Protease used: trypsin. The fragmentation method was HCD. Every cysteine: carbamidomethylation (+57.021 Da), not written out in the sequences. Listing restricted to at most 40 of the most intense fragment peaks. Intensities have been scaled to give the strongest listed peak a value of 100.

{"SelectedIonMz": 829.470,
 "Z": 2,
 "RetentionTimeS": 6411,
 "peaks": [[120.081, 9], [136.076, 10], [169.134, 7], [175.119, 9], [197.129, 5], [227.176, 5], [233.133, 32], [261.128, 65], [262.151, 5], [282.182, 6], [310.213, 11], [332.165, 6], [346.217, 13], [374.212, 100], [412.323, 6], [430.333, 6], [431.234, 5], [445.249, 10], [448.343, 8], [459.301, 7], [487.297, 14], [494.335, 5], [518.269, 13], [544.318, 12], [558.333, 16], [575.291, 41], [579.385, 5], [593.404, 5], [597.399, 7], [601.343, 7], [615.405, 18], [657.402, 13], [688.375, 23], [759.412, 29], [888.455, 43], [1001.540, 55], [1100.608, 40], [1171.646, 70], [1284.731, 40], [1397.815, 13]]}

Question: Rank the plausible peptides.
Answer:
- M(ox)LLIAVLEAIGGQASR, secure, 99%

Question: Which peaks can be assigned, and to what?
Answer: 374.212 [b3], 1171.646 [y12], 261.128 [b2], 1001.540 [y10], 888.455 [y9], 575.291 [y6], 1284.731 [y13], 1100.608 [y11], 233.133 [a2], 759.412 [y8], 688.375 [y7], 558.333 [b5], 487.297 [b4], 1397.815 [y14], 346.217 [a3], 657.402 [b6], 518.269 [y5], 310.213 [b3-CH4SO], 175.119 [y1], 459.301 [a4], 197.129 [b2-CH4SO], 494.335 [b5-CH4SO], 593.404 [b6-CH4SO], 227.176 [internal-LL], 262.151 [y2]